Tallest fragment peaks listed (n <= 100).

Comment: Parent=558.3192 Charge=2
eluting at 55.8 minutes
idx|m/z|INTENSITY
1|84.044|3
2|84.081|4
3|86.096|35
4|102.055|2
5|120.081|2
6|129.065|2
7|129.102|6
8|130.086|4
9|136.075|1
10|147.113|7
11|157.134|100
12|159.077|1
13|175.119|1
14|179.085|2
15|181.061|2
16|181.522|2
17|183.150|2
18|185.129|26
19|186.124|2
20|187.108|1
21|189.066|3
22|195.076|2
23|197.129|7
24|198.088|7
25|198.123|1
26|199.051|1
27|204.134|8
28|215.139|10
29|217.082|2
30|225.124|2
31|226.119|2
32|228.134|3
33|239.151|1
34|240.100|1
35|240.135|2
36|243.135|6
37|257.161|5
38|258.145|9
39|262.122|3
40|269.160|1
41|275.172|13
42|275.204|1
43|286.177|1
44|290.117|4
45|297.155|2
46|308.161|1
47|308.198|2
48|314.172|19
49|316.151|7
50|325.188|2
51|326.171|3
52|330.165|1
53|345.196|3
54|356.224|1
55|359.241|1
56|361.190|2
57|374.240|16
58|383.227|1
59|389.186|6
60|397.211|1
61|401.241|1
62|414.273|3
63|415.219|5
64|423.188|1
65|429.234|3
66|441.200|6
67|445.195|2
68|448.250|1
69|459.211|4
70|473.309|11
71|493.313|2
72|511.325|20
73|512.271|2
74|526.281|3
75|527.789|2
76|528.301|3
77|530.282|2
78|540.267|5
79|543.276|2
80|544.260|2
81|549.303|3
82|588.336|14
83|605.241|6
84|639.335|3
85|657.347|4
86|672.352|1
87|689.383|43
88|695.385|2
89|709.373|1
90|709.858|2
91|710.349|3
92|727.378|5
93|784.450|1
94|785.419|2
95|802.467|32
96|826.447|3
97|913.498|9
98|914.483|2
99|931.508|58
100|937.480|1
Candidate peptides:
1. AIEITDVVQK [near certain]
Modified residues: none | Precursor mass error: +0.4 ppm | Backbone bonds with an ion: 8 of 9 | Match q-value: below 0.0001 | Source protein: Transmembrane protein (KIW84_034580, A0A9D5B4J9) | Taxon: Pisum sativum | Observed mass: 1114.624 Da
Identified fragments: y1 (147.113); y2 (275.172); y3 (374.240); y4 (473.309); y5 (588.336); y6 (689.383); y6^2+ (345.196); y7 (802.467); y8 (931.508); b2 (185.129); b3 (314.172); b5 (528.301); y1-H2O (129.102); y1-NH3 (130.086); y2-H2O (257.161); y2-NH3 (258.145); y6-NH3 (672.352); y8-H2O (913.498); y8-NH3 (914.483); a2 (157.134); a3 (286.177); int(IT-H2O) (197.129); int(IT) (215.139); int(TD) (217.082); int(IE-H2O) (225.124); int(VQ) (228.134); int(IE) (243.135); int(TDV) (316.151); int(ITD) (330.165); int(TDVV) (415.219); int(ITDV) (429.234); int(EITD) (459.211); imm E-H2O (84.044); imm K-NH3 (84.081); imm L/I (86.096); imm E (102.055)

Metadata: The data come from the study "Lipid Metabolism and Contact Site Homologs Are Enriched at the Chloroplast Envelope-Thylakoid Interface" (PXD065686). This one is from Lathyrus oleraceus. Recorded for this sample: material: chloroplast membrane fraction; extract: sucrose gradient membrane fraction, in-gel tryptic digest. The peptides come from proteins digested with trypsin. MS/MS acquired on Orbitrap Eclipse.